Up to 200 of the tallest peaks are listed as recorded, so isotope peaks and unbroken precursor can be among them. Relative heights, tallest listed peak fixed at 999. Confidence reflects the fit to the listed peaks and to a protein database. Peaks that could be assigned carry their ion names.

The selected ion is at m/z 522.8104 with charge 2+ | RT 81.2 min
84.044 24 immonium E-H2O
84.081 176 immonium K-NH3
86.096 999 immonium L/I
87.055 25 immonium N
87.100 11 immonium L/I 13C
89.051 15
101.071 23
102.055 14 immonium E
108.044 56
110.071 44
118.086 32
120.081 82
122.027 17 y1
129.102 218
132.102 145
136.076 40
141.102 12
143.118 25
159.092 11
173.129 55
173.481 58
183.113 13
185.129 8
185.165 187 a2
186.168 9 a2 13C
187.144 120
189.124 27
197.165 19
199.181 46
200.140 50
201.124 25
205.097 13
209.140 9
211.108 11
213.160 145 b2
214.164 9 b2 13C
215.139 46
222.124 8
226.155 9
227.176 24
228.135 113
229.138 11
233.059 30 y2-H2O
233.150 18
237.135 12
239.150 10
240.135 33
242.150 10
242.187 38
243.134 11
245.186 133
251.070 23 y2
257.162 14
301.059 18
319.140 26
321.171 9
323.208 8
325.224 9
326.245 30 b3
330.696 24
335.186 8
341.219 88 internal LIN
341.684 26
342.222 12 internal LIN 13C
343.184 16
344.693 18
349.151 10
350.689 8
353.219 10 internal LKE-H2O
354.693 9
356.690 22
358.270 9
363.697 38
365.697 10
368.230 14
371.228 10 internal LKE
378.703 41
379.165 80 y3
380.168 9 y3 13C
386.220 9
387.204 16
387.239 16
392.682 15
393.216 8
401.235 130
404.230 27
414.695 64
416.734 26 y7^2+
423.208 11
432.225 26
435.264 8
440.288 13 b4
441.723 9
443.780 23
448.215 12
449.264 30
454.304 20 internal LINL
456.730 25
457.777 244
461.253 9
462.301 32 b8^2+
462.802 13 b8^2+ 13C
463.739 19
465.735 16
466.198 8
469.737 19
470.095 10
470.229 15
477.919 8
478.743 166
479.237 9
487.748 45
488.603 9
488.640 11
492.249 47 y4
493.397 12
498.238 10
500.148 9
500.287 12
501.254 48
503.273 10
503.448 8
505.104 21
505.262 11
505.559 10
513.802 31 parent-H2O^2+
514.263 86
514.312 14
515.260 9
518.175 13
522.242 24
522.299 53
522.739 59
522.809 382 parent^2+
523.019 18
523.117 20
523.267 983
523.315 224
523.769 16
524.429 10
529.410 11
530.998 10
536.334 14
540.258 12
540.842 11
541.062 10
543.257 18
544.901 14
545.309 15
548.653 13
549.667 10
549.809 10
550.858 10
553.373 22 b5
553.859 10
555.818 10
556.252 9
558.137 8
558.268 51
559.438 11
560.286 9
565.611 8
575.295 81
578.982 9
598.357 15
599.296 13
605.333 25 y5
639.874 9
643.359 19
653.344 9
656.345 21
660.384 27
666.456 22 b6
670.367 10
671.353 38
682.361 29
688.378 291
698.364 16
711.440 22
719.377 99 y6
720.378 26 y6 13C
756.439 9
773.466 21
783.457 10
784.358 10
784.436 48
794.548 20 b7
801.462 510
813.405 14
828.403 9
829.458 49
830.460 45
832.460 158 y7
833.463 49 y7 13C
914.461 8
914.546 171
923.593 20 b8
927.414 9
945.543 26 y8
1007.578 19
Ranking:
- VLINLLKEC: near certain
Mods: none; Formula: C47H85N11O13S; Calculated monoisotopic mass: 1043.6049 Da; Intensity explained: 31%; Backbone bonds with an ion: 8 of 8; Observed mass: 1043.606 Da; Residues the ladder does not order: none
Another precursor seems to contribute: KQFGNILIL/2 at m/z 523.32, with 132.102 y1; 245.186 y2; 257.162 b2; 358.270 y3; 404.230 b3; 461.253 b4; 575.295 b5; 688.378 b6; 801.462 b7; 914.546 b8

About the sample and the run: Sample species: Homo sapiens. Protease: none. Mass spectrometer: Orbitrap Fusion. Fragmentation method: HCD.